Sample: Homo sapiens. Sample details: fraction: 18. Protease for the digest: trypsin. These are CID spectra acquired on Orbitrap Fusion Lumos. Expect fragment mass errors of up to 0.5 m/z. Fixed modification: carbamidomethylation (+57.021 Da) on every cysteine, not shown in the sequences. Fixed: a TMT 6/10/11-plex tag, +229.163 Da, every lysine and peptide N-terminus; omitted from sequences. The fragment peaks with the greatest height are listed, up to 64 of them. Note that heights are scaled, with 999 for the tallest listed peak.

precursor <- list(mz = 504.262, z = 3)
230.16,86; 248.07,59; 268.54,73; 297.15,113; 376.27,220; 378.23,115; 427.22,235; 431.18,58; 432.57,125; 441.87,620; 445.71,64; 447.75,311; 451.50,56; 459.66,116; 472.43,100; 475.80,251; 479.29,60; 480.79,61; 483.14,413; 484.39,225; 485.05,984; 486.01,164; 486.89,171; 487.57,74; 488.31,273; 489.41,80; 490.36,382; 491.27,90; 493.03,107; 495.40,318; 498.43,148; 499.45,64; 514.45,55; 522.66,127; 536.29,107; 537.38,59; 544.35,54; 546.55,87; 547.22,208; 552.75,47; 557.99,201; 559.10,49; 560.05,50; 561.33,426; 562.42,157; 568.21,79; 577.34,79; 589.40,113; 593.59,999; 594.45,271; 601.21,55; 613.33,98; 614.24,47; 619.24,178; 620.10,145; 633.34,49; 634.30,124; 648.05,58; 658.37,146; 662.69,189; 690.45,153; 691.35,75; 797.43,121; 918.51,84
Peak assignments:
mz,ion
376.27,y1 +K
536.29,y2 +C
593.59,y3 +G
297.15,y3^2
427.22,y5^2 +PY
484.39,y7^2 +GG
577.34,y9^2 +GE
544.35,b4
601.21,b5 +G
658.37,b6 +G
378.23,b7^2 +P
918.51,b8 +Y
459.66,b8^2
488.31,b9^2 +G
479.29,b9-H2O^2
498.43,precursor-H2O^3
594.45,y3 13C
Best hit: GAGEGGPYGCK
Confidence: 99%
Close rivals: none close
Chemical formula: C59[13C]8H105N15[15N]2O20S
Cleavages seen: 8 of 10
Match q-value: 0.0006
Protein match: Protein FAM83D (FAM83D, Q9H4H8)
Location: 139-149
Measured neutral mass: 1509.764 Da
Residues whose order the peaks leave open: G1-A2, G3-E4